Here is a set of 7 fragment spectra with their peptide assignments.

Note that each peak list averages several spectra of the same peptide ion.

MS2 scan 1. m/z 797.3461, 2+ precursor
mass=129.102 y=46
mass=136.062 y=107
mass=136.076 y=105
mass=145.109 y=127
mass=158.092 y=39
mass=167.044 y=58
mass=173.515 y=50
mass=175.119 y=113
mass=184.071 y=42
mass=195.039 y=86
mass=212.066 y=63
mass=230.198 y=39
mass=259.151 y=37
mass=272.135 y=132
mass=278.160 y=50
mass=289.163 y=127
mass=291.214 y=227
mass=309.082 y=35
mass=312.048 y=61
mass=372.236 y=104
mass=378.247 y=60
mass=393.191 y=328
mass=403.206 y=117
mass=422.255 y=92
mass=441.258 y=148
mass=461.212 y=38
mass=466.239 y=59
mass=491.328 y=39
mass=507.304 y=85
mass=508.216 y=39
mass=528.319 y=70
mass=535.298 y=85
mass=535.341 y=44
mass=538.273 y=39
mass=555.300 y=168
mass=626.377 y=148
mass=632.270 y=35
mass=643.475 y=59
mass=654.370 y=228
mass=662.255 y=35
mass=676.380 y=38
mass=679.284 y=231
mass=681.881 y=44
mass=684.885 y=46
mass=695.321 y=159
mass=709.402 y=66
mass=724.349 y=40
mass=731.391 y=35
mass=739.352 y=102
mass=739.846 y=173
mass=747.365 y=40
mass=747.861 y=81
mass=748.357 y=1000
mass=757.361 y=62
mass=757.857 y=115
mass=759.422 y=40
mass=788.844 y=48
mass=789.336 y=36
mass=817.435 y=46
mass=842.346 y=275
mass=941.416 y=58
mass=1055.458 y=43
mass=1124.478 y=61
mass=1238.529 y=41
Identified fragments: 175.119 y1 +R | 393.191 y3 +MS | 508.216 y4 +D | 679.284 y6 +GN | 842.346 y7 +Y | 941.416 y8 +V | 1055.458 y9 +N | 372.236 b2 +[iTRAQ4plex]-IN | 158.092 y1-NH3 | 662.255 y6-NH3 | 1124.478 y10-H3PO4 | 1238.529 y11-H3PO4 | 441.258 b3-H3PO4 | 555.300 b4-H3PO4 | 654.370 b5-H3PO4 | 817.435 b6-H3PO4 | 230.198 a1 | 748.357 precursor-H3PO4^2 | 136.076 imm Y | 145.109 cleaved tag
Best hit: [iTRAQ4plex]-INS[Phospho]NVYGNDMSR
Confidence: high, 99%
Elemental formula: C59[13C]3H101N19[15N]O25PS | Residues the ladder does not order: I1-N2, G7-N8, M10-S11

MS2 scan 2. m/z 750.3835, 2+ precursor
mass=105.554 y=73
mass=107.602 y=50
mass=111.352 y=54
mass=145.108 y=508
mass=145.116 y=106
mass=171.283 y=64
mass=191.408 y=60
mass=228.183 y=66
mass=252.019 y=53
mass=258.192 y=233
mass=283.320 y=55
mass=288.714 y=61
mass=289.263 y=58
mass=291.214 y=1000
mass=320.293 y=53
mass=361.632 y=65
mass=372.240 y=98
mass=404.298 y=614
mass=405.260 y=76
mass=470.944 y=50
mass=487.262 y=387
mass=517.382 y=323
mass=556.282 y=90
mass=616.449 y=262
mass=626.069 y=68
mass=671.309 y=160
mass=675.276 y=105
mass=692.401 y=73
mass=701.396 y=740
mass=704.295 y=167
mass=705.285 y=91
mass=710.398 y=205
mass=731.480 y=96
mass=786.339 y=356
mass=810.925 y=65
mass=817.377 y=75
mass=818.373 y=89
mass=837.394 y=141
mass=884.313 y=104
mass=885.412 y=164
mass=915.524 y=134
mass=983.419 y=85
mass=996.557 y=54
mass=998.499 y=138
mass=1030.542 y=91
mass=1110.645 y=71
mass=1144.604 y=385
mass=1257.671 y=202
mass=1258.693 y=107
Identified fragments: 291.214 y1 +K[iTRAQ4plex] | 404.298 y2 +I | 517.382 y3 +L | 616.449 y4 +V | 731.480 y5 +D | 258.192 b1 +[iTRAQ4plex]-I | 487.262 b3 +ND | 884.313 b6 +S[Phospho]DD | 915.524 y7-H3PO4 | 1030.542 y8-H3PO4 | 1144.604 y9-H3PO4 | 556.282 b4-H3PO4 | 671.309 b5-H3PO4 | 786.339 b6-H3PO4 | 885.412 b7-H3PO4 | 701.396 precursor-H3PO4^2 | 145.108 cleaved tag
Best hit: [iTRAQ4plex]-INDS[Phospho]DDVLIK[iTRAQ4plex]
Confidence: high, 99%
Elemental formula: C56[13C]6H107N14[15N]2O24P | Residues the ladder does not order: N2-D3, S4-D5

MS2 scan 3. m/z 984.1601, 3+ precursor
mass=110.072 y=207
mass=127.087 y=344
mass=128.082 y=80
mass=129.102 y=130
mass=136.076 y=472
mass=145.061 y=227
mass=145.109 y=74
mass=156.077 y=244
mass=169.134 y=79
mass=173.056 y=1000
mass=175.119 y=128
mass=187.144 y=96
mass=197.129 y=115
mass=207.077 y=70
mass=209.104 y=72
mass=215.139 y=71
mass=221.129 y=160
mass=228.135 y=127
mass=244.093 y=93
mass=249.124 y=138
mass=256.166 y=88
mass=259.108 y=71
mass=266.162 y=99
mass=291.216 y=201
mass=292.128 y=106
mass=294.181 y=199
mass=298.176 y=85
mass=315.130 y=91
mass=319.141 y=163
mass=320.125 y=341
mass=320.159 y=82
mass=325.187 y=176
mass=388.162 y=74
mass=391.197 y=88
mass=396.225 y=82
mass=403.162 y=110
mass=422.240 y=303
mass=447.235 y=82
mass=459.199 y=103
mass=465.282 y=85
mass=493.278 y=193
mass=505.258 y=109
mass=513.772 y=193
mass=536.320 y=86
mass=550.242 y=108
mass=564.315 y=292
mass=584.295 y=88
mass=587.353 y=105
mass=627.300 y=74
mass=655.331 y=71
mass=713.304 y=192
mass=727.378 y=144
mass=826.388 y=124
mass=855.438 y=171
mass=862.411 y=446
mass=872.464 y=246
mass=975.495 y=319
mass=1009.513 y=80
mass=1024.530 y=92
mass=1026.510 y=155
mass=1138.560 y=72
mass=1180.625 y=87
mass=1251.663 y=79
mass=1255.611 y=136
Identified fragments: 175.119 y1 +R | 550.242 y4 +C[Carbamidomethyl]NT | 713.304 y5 +Y | 826.388 y6 +I | 1026.510 y8 +SI | 1255.611 y10 +TQ | 587.353 b4 | 862.411 b6 +C[Carbamidomethyl]D | 975.495 b7 +L | 1138.560 b8 +Y | 136.076 imm Y | 145.109 cleaved tag
Best hit: [iTRAQ4plex]-LDTLC[Carbamidomethyl]DLYETLTITQSIIYC[Carbamidomethyl]NTR
Confidence: fairly high, 90%
Elemental formula: C125[13C]3H208N31[15N]O43S2 | Residues the ladder does not order: L1-L4, C5-D6, E9-I13, T14-Q15, S16-I17, C20-T22

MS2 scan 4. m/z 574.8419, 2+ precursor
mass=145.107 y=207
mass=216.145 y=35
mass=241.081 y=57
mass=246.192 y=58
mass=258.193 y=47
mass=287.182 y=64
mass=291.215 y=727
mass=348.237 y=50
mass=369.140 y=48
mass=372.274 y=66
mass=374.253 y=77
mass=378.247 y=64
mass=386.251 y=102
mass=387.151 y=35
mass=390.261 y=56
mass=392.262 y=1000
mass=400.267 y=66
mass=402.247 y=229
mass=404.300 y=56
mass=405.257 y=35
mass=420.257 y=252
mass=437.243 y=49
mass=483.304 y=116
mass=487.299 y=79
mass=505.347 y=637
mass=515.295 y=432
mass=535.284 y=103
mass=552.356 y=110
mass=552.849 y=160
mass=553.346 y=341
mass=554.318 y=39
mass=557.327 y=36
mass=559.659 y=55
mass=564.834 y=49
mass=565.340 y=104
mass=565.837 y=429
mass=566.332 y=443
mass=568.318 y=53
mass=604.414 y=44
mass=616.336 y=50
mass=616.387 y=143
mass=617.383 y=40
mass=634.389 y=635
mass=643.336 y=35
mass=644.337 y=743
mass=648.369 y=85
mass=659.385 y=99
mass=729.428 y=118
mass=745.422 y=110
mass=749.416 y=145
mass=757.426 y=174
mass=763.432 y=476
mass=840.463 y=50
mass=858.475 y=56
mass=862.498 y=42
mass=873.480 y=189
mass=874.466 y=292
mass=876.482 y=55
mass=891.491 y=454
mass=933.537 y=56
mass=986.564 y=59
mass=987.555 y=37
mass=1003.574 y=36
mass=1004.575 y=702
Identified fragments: 291.215 y1 +K[iTRAQ4plex] | 392.262 y2 +T | 505.347 y3 +I | 634.389 y4 +E | 763.432 y5 +E | 891.491 y6 +Q | 258.193 b1 +[iTRAQ4plex]-L | 386.251 b2 +Q | 515.295 b3 +E | 644.337 b4 +E | 757.426 b5 +I | 858.475 b6 +T | 374.253 y2-H2O | 616.387 y4-H2O | 745.422 y5-H2O | 873.480 y6-H2O | 874.466 y6-NH3 | 437.243 y6-H2O^2 | 840.463 b6-H2O | 487.299 a3 | 616.336 a4 | 729.428 a5 | 565.837 precursor-H2O^2 | 566.332 precursor-NH3^2 | 369.140 int QEE-H2O | 387.151 int QEE | 145.107 cleaved tag | 617.383 y4-H2O M+1
Best hit: [iTRAQ4plex]-LQEEITK[iTRAQ4plex]
Confidence: high, 99%
Elemental formula: C45[13C]6H89N11[15N]2O16 | Residues the ladder does not order: none

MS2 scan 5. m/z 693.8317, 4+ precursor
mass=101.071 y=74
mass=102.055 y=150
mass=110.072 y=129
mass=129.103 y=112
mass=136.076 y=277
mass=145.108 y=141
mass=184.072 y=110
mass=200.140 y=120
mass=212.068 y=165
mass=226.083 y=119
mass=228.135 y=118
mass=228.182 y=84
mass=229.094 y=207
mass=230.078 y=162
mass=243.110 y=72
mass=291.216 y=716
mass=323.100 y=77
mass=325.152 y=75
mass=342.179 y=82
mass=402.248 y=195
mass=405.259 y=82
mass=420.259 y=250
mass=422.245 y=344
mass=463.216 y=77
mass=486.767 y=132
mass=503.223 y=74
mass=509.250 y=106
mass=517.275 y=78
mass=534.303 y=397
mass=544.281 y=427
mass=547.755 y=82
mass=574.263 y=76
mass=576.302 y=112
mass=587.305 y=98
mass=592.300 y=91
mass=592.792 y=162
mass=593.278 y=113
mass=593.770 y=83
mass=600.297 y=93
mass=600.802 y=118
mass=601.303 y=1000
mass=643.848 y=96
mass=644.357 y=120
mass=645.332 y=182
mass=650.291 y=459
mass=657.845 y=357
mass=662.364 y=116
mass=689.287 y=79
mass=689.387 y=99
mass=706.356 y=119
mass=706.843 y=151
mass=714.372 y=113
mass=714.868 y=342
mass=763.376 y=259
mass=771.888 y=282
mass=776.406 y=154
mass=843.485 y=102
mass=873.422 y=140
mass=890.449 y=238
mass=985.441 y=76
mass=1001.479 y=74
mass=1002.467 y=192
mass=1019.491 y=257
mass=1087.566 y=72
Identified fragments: 291.216 y1 +K[iTRAQ4plex] | 420.259 y2 +E | 534.303 y3 +N | 662.364 y4 +Q | 776.406 y5 +N | 890.449 y6 +N | 1019.491 y7 +E | 650.291 b8^2 | 402.248 y2-H2O | 517.275 y3-NH3 | 644.357 y4-H2O | 645.332 y4-NH3 | 873.422 y6-NH3 | 1001.479 y7-H2O | 1002.467 y7-NH3 | 843.485 b5-H3PO4 | 422.245 b5-H3PO4^2 | 486.767 b6-H3PO4^2 | 1087.566 b7-H3PO4 | 544.281 b7-H3PO4^2 | 601.303 b8-H3PO4^2 | 657.845 b9-H3PO4^2 | 714.868 b10-H3PO4^2 | 771.888 b11-H3PO4^2 | 200.140 int NL-CO | 228.135 int NL | 229.094 int NN | 230.078 int DN | 243.110 int NQ | 342.179 int NLN | 101.071 imm Q | 102.055 imm E | 145.108 cleaved tag
Best hit: [iTRAQ4plex]-K[iTRAQ4plex]ELS[Phospho]DEDNLNNIENNQNEK[iTRAQ4plex]
Confidence: high, 99%
Elemental formula: C102[13C]9H183N31[15N]3O46P | Residues the ladder does not order: K1-N8, L9-I12

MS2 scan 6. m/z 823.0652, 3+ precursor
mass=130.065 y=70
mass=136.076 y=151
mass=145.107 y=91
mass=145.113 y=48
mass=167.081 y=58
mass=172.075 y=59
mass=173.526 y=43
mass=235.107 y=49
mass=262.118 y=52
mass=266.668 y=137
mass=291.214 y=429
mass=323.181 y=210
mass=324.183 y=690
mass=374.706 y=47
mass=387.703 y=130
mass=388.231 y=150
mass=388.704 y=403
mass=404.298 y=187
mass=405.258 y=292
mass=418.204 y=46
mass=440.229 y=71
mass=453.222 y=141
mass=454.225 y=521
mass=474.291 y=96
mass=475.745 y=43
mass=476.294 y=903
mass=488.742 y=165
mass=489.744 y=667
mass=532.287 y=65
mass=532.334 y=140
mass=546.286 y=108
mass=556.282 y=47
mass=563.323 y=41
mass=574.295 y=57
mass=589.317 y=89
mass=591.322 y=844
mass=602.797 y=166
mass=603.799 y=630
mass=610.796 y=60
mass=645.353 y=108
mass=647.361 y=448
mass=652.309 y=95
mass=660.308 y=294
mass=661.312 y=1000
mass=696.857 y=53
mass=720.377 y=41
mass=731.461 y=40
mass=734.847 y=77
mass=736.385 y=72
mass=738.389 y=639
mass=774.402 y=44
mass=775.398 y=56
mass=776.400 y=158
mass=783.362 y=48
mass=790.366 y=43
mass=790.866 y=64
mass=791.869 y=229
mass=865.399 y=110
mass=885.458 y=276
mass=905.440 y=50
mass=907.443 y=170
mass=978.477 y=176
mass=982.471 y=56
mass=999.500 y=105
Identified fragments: 291.214 y1 +K[iTRAQ4plex] | 405.258 y2 +N | 476.294 y3 +A | 591.322 y4 +D | 738.389 y5 +F | 885.458 y6 +F | 999.500 y7 +N | 532.334 b2 +[iTRAQ4plex]-K[iTRAQ4plex]D | 266.668 b2^2 | 647.361 b3 +D | 324.183 b3^2 | 776.400 b4 +E | 388.704 b4^2 | 907.443 b5 +M | 454.225 b5^2 | 978.477 b6 +A | 489.744 b6^2 | 546.286 b7^2 +L | 603.799 b8^2 +D | 661.312 b9^2 +D | 734.847 b10^2 +F | 791.869 b11^2 +N | 865.399 b12^2 +F | 388.231 y2-NH3 | 574.295 y4-NH3 | 720.377 y5-H2O | 982.471 y7-NH3 | 652.309 b9-H2O^2 | 783.362 b11-NH3^2 | 262.118 int FN | 145.107 cleaved tag
Best hit: [iTRAQ4plex]-K[iTRAQ4plex]DDEMALDDFNFFDANK[iTRAQ4plex]
Confidence: high, 99%
Elemental formula: C101[13C]9H163N24[15N]3O35S | Taxon: Plasmodium falciparum | Residues the ladder does not order: K1-D2

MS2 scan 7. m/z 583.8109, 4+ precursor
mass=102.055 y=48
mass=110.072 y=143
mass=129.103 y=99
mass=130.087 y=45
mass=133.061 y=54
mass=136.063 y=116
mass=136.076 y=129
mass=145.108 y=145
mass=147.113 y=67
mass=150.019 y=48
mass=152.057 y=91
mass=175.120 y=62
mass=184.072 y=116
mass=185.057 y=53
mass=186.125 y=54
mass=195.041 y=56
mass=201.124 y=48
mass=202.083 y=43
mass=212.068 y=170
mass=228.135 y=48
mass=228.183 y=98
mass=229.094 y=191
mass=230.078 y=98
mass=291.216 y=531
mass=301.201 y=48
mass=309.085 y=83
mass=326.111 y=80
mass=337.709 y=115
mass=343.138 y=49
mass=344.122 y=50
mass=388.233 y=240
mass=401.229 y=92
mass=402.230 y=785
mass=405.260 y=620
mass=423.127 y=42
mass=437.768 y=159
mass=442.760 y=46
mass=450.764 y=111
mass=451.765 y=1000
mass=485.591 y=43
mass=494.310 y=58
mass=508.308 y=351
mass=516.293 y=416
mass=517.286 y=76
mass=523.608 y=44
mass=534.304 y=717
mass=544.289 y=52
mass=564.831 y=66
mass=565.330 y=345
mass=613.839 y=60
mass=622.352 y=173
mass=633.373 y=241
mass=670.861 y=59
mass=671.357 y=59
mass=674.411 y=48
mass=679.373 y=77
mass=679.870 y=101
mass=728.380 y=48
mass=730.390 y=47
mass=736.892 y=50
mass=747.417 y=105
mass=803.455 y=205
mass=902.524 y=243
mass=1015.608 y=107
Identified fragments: 291.216 y1 +K[iTRAQ4plex] | 405.260 y2 +N | 534.304 y3 +E | 633.373 y4 +V | 747.417 y5 +N | 674.411 b3 +[iTRAQ4plex]-K[iTRAQ4plex]QE | 337.709 b3^2 | 803.455 b4 +E | 402.230 b4^2 | 902.524 b5 +V | 451.765 b5^2 | 1015.608 b6 +I | 508.308 b6^2 | 565.330 b7^2 +N | 622.352 b8^2 +N | 679.373 b9^2 +N | 388.233 y2-NH3 | 516.293 y3-H2O | 730.390 y5-NH3 | 442.760 b5-H2O^2 | 613.839 b8-NH3^2 | 670.861 b9-NH3^2 | 228.135 int IN | 229.094 int NN | 343.138 int NNN | 102.055 imm E | 145.108 cleaved tag | 671.357 b9-NH3^2 M+1 | 679.870 b9^2 M+1
Best hit: [iTRAQ4plex]-K[iTRAQ4plex]QEEVINNNNNNVENK[iTRAQ4plex]
Confidence: high, 99%
Elemental formula: C88[13C]9H162N29[15N]3O34 | Residues the ladder does not order: K1-E3

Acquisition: Taxonomy: Plasmodium falciparum. Fragmentation type: HCD.